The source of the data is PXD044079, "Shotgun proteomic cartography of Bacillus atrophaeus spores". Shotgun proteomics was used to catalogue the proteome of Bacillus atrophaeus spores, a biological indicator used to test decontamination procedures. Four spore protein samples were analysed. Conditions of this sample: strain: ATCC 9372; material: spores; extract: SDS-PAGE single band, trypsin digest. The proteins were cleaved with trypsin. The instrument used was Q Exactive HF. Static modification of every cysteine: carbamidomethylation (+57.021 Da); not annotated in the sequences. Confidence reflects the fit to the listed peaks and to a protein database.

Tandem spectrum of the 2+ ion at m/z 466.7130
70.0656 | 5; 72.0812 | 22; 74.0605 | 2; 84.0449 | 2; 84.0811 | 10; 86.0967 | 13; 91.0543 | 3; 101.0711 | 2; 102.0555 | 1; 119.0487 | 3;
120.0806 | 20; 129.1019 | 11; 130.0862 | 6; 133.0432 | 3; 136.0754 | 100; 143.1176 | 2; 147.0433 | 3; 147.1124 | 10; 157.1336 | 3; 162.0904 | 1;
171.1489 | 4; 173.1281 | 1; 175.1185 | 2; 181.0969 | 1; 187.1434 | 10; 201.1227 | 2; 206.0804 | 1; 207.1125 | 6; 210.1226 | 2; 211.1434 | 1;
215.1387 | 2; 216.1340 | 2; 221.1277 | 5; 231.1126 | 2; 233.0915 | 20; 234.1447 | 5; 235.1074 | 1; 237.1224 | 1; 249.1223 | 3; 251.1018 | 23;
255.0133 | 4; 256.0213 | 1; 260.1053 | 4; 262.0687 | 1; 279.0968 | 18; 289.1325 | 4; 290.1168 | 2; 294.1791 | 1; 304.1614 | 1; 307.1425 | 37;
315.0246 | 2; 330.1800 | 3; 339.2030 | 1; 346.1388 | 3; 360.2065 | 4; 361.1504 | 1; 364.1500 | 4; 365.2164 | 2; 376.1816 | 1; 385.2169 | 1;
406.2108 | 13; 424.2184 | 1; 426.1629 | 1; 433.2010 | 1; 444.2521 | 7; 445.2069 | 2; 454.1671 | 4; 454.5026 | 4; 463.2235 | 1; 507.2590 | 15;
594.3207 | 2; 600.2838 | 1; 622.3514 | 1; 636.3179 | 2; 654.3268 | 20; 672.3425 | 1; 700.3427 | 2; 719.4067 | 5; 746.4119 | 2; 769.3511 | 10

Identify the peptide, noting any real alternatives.
YDFTVCK (0.99)

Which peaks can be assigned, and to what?
m/z 72.0812: Imm-V
m/z 74.0605: Imm-T
m/z 84.0811: Imm-K-NH3
m/z 120.0806: Imm-F
m/z 129.1019: y1-H2O
m/z 130.0862: y1-NH3
m/z 133.0432: Imm-C(cam)
m/z 136.0754: Imm-Y
m/z 147.1124: y1
m/z 173.1281: internal TV-CO
m/z 201.1227: internal TV
m/z 221.1277: internal FT-CO
m/z 231.1126: internal FT-H2O
m/z 249.1223: internal FT
m/z 251.1018: a2
m/z 260.1053: internal VC
m/z 279.0968: b2
m/z 289.1325: y2-H2O
m/z 290.1168: y2-NH3
m/z 307.1425: y2
m/z 346.1388: internal DFT-H2O
m/z 361.1504: internal TVC
m/z 364.1500: internal DFT
m/z 406.2108: y3
m/z 426.1629: b3
m/z 507.2590: y4
m/z 636.3179: y5-H2O
m/z 654.3268: y5
m/z 769.3511: y6

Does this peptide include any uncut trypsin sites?
It has none.